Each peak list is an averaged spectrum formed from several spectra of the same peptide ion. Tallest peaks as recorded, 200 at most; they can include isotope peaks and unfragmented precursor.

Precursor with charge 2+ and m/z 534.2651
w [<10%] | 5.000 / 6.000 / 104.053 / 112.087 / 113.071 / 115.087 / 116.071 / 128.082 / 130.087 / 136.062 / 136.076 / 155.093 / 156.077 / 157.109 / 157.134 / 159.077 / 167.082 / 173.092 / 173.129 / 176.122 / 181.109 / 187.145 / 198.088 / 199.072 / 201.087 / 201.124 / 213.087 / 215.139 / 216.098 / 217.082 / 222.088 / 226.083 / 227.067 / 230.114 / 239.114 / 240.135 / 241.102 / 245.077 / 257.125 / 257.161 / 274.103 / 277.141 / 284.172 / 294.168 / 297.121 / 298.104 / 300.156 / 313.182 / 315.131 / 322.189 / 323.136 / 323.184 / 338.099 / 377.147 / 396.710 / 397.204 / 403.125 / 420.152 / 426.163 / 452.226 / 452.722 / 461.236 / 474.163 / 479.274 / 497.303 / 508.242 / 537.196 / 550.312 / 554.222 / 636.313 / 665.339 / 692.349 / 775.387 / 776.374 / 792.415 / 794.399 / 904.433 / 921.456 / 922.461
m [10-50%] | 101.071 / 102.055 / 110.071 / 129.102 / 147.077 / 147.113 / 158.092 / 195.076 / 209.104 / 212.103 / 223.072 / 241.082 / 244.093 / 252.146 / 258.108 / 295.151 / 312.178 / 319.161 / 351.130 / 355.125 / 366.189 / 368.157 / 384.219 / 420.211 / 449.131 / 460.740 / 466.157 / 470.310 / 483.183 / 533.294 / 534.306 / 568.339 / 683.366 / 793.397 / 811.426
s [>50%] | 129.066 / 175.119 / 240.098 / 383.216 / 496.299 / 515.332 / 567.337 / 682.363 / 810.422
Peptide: EQQDALAHR, 0.99
Elemental formula: C43H70N16O16
Calculated monoisotopic mass: 1066.5156 Da
Protein's organism: Escherichia coli
Fragment ions: 101.071 is imm. Q, 102.055 is a1, 110.071 is imm. H, 112.087 is imm. R-17, 157.109 is y1-18, 158.092 is y1-17, 175.119 is y1, 176.122 is y1 isotope, 181.109 is int AH-28, 209.104 is int AH, 216.098 is int QD-28, 230.114 is a2, 240.098 is b2-18, 241.082 is b2-17, 241.102 is b2-18 isotope, 244.093 is int QD, 257.125 is int QQ, 258.108 is b2, 284.172 is y5^2, 294.168 is y2-18, 295.151 is y2-17, 300.156 is int DAL, 312.178 is y2, 313.182 is y2 isotope, 315.131 is int QDA, 322.189 is int LAH, 366.189 is y3-17, 368.157 is b3-18, 383.216 is y3, 384.219 is y3 isotope, 396.710 is y7-18^2, 397.204 is y7-17^2, 460.740 is y8-18^2, 461.236 is y8-18^2 isotope, 479.274 is y4-17, 483.183 is b4-18, 496.299 is y4, 497.303 is y4 isotope, 550.312 is y5-17, 554.222 is b5-18, 567.337 is y5, 568.339 is y5 isotope, 665.339 is y6-17, 682.363 is y6, 683.366 is y6 isotope, 792.415 is y7-18, 793.397 is y7-17, 794.399 is y7-17 isotope, 810.422 is y7, 811.426 is y7 isotope, 921.456 is y8-17, 922.461 is y8-17 isotope

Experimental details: Origin (species): Escherichia coli. Ions fragmented via HCD.